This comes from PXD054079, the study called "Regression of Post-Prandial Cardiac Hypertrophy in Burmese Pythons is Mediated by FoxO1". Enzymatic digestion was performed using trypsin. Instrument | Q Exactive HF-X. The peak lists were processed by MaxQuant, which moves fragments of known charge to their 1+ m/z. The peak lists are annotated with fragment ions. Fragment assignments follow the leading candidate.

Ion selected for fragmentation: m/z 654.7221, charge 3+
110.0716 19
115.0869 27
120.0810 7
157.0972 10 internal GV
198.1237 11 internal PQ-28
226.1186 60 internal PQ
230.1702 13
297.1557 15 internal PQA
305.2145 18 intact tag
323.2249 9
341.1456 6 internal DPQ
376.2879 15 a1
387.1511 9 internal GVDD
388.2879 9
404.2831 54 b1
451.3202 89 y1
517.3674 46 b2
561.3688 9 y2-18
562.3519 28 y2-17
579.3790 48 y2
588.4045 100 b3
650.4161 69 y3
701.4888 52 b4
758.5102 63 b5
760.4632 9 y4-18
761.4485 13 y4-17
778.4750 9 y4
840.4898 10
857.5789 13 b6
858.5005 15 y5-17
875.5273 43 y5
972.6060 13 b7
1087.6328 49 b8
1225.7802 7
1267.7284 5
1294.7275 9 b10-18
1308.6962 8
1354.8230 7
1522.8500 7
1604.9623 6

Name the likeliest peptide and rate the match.
(+304.21)-VIAIGVDDPQAQK(+304.21)
Confidence in the match: firm

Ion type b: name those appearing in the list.
b1, b2, b3, b4, b5, b6, b7 and b8.

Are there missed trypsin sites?
No missed sites.

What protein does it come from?
inorganic diphosphatase (LOC103063228, A0A9F5N745), residues 159 to 171.

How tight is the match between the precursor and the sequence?
By calculation the m/z is 654.7220, which means an error of +0.1 ppm.